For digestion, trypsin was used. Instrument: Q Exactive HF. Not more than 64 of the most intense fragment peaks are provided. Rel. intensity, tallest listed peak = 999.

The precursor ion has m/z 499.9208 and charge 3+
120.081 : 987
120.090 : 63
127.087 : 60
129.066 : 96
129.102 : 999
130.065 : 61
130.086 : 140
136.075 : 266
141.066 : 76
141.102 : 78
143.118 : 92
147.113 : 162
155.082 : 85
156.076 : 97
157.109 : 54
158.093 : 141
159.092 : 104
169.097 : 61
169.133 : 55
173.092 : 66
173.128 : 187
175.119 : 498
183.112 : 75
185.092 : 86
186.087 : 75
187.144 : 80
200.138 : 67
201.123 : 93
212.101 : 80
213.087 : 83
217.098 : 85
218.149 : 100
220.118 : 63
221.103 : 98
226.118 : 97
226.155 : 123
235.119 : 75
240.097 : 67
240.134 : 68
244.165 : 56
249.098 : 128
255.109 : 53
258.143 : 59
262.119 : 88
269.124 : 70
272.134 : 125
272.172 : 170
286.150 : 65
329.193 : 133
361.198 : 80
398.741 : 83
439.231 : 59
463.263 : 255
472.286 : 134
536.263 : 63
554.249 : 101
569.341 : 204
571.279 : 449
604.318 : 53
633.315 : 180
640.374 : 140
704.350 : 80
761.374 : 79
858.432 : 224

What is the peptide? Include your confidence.
  FNLQHPGAPSGSSAK | 99%

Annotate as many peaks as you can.
Imm-F (120.08), y1-18 (129.10), y1-17 (130.09), y1 (147.11), y2-18 (200.14), y2-17 (201.12), y2 (218.15), internal-PGA (226.12), b2 (262.12), y6 (536.26), y7 (633.32), y8 (704.35), y9 (761.37), y10 (858.43)

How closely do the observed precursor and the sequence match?
Since the calculated m/z is 499.9197, the error works out to +2.3 ppm.

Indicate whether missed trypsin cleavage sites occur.
No missed cleavages.